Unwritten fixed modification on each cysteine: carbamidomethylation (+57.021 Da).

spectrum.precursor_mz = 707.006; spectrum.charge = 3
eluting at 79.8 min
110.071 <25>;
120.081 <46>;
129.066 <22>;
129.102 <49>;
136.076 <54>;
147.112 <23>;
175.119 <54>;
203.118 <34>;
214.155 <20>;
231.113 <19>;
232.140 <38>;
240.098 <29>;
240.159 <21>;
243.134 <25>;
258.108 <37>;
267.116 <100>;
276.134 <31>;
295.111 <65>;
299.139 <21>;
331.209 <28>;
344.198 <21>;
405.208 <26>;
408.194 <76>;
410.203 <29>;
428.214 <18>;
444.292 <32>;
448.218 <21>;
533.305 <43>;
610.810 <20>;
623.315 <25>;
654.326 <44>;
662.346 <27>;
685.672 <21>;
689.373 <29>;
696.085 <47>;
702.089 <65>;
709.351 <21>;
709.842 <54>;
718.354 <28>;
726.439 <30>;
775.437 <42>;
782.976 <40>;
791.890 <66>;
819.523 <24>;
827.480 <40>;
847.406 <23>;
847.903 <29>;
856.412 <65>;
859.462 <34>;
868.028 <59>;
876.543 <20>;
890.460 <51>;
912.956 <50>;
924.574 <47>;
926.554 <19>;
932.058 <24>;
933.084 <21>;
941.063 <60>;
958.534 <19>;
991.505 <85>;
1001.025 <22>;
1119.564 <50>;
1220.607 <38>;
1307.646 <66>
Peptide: M[+15.9949]FLEFQSTQTDLEKTER
Assignment confidence: firm
Elemental formula: C91H143N23O33S; Intensity explained: 53%; Cleavages seen: 14 of 16; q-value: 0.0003; Species: Saccharomyces cerevisiae; Measured neutral mass: 2117.996 Da; Residues whose order the peaks leave open: M1-F2, T15-E16
Peaks accounted for:
175.119,y1
405.208,y3
533.305,y4
662.346,y5
775.437,y6
890.460,y7
991.505,y8
1119.564,y9
1220.607,y10
610.810,y10²⁺
1307.646,y11
654.326,y11²⁺
718.354,y12²⁺
791.890,y13²⁺
856.412,y14²⁺
912.956,y15²⁺
295.111,b2
408.194,b3
709.351,y12-H2O²⁺
709.842,y12-NH3²⁺
847.406,y14-H2O²⁺
847.903,y14-NH3²⁺
231.113,b2-CH4SO
344.198,b3-CH4SO
267.116,a2
685.672,precursor-CH4SO³⁺
243.134,int. LE
276.134,int. FQ
120.081,imm(F)

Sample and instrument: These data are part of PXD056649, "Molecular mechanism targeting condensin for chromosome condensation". Biological source: Saccharomyces cerevisiae. Conditions of this sample: material: recombinant full-length Sgo1 with condensin holo-complex; treatment: BS3 crosslinking; extract: gel band, GluC then trypsin digest. Proteolytic enzyme: trypsin. The instrument was Orbitrap Fusion Lumos.